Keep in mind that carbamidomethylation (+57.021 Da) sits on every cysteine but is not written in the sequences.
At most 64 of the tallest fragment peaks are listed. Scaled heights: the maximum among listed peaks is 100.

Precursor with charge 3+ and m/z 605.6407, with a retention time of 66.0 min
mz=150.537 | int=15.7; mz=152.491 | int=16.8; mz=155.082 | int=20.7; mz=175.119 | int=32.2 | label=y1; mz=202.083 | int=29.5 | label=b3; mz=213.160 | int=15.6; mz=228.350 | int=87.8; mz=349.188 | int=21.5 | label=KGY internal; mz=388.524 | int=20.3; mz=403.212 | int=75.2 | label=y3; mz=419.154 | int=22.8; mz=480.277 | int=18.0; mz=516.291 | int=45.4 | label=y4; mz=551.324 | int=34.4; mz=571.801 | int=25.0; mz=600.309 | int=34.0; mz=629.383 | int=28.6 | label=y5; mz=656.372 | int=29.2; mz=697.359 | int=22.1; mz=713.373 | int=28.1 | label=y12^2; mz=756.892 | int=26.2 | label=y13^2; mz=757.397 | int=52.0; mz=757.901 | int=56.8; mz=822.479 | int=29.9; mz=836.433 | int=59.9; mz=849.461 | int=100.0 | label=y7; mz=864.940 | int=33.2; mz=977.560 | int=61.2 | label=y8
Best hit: SGGTSDSFVKGYLLPMR, 0.99
Modifications: none
Theoretical neutral mass: 1813.9033 Da
Precursor error: -1.7 ppm
Explained intensity: 43%
Backbone bonds with an ion: 9 of 16
Source protein: Synaptotagmin-like protein 4 (Sytl4, Q9R0Q1)
Position in protein: 545-561
Precursor neutral mass: 1813.900 Da
Order not shown by the fragments: S1-G3, D6-V9, G11-Y12, P15-M16

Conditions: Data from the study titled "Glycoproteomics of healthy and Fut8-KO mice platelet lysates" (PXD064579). Organism(s): Mus musculus. Digestion was done with trypsin. Spectra from Orbitrap Exploris 480, fragmentation method HCD.